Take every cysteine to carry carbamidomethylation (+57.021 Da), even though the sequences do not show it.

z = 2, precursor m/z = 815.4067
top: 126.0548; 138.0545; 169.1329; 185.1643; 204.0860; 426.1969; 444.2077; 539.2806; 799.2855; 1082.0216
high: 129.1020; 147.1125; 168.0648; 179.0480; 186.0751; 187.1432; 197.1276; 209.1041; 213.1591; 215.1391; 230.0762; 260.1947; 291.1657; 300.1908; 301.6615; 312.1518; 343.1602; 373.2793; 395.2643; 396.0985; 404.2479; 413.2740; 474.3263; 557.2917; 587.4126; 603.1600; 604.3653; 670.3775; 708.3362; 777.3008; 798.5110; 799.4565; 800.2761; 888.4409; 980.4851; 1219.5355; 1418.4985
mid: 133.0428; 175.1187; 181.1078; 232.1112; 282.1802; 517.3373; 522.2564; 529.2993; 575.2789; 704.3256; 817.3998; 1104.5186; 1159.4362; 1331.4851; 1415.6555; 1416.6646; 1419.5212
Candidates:
1) LTPVDSEALENEANK (confident, 99%)
Precursor error: +5.8 ppm | Share of listed intensity explained: 18% | Cleavages seen: 8 of 14 | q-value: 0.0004 | Protein's organism: Mus musculus | Order taken from the database: L1-T2, P3-V4, S6-E7, N11-N14
Peak assignments: {"y4-NH3": 444.2077, "b2-H2O": 197.1276, "y13 2+": 708.3362, "y11": 1219.5355, "y1-H2O": 129.1020, "a2": 187.1432, "b2": 215.1391, "y1": 147.1125, "y8": 888.4409, "y6": 704.3256, "y10": 1104.5186, "y7": 817.3998, "y13 13C": 1416.6646, "y13": 1415.6555, "y5": 575.2789}

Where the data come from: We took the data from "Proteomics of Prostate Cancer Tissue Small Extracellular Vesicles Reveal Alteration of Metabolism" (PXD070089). The biological material was derived from Mus musculus. Conditions of this sample: material: prostate tissue small extracellular vesicles; extract: ultracentrifugation with iodixanol density cushion. Cleavage enzyme: trypsin. Which instrument and fragmentation? Q Exactive HF and HCD.